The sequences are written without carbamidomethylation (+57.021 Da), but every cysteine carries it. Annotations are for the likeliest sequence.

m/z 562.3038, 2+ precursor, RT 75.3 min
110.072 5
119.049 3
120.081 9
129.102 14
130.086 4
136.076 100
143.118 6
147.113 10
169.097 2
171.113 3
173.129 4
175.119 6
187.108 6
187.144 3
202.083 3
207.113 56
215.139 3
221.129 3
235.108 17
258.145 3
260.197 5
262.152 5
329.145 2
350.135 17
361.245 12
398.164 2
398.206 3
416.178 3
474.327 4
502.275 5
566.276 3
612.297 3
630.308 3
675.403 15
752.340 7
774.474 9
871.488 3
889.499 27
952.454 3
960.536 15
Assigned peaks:
m/z 129.102: y1-H2O
m/z 130.086: y1-NH3
m/z 136.076: imm(Y)
m/z 147.113: y1
m/z 187.144: internal LT-CO
m/z 202.083: internal NS
m/z 207.113: a2
m/z 215.139: internal LT
m/z 235.108: b2
m/z 260.197: y2
m/z 329.145: internal DVN
m/z 350.135: b3
m/z 361.245: y3
m/z 416.178: internal DVNS
m/z 474.327: y4
m/z 675.403: y6
m/z 774.474: y7
m/z 871.488: y8-H2O
m/z 889.499: y8
m/z 960.536: y9
Best match: YADVNSLTLK
ID confidence: almost certain
Elemental formula: C50H82N12O17
Theoretical neutral mass: 1122.5921 Da
Error: +0.9 ppm
Neutral mass: 1122.593 Da

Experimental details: Species: Dreissena rostriformis bugensis. Sample details: material: digestive gland. Enzyme: trypsin. Source instrument: Q Exactive HF-X.